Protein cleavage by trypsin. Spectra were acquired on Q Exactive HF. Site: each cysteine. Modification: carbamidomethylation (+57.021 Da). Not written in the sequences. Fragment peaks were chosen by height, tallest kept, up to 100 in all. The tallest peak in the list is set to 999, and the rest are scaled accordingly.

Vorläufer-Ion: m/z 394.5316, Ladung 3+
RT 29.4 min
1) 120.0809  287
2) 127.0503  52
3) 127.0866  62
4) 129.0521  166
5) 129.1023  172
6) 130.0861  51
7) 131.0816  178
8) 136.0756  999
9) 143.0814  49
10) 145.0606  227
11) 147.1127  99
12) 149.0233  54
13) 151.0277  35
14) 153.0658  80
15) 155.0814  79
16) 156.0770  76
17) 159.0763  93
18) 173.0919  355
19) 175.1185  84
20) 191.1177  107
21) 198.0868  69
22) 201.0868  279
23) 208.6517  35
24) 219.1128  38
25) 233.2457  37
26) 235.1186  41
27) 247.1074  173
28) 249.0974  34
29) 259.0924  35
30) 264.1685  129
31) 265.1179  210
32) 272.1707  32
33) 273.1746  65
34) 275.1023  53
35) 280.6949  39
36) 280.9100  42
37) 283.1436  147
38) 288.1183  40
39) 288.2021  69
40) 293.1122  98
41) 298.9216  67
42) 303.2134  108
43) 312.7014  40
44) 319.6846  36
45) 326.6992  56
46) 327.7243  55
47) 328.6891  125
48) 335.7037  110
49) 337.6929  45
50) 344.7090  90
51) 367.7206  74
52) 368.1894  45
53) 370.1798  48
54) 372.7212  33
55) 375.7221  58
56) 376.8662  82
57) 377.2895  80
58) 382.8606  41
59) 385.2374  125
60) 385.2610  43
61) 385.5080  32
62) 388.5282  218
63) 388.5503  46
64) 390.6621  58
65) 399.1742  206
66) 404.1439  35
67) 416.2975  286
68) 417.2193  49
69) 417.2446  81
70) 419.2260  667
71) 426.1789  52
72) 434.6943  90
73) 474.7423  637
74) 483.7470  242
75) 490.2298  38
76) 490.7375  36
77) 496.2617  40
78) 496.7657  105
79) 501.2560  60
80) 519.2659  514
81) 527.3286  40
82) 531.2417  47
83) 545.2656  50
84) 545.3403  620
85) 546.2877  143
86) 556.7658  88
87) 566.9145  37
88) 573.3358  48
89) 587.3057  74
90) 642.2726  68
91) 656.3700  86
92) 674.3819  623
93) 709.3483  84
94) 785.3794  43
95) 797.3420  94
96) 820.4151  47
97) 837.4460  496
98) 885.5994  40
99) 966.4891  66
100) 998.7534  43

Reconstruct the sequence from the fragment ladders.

From precursor m/z 394.5316 and charge 3+, the neutral mass comes to 1180.573 Da.

y ions, from the C-terminus, starting at water plus a proton (19.018):
y1 147.1127: +128.0949 = K
y2 303.2134: +156.1007 = R
y3 416.2975: +113.0841 = L/I
y4 545.3403: +129.0428 = E
y5 674.3819: +129.0416 = E
y6 837.4460: +163.0641 = Y
y7 966.4891: +129.0431 = E
Gap between the last y ion and the whole peptide (MH+): 215.09 = tentatively N + T, or Q + S, order unknown

That gives [215.09 Da]EYEELRK; these steps do not settle the rest. L = Leu or Ile.

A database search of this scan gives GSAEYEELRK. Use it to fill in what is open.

215.09: GSA, 215.091 by calculation
Its calculated mass is 1180.572 Da, and the precursor gives 1180.573.

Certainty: 99%
Interpreted peaks:
136.0756	imm(Y)
419.2260	y6(2+)
474.7423	y7-H2O(2+)
674.3819	y5
545.3403	y4
519.2659	y8(2+)
837.4460	y6
173.0919	int(AE-CO)
416.2975	y3
201.0868	int(AE)
483.7470	y7(2+)
145.0606	b2
388.5282	p-H2O(3+)
265.1179	int(EY-CO)
131.0816	int(SA-CO)
129.1023	y1-H2O
264.1685	y4-H2O(2+)
328.6891	y5-H2O(2+)
303.2134	y2
147.1127	y1
293.1122	int(EY)
159.0763	int(SA)
656.3700	y5-H2O
198.0868	b3-H2O
966.4891	y7
273.1746	y4(2+)
275.1023	int(EY-H2O)
127.0503	b2-H2O
130.0861	y1-NH3
820.4151	y6-NH3
337.6929	y5(2+)
288.1183	int(SAE)
527.3286	y4-H2O
259.0924	int(EE)
208.6517	y3(2+)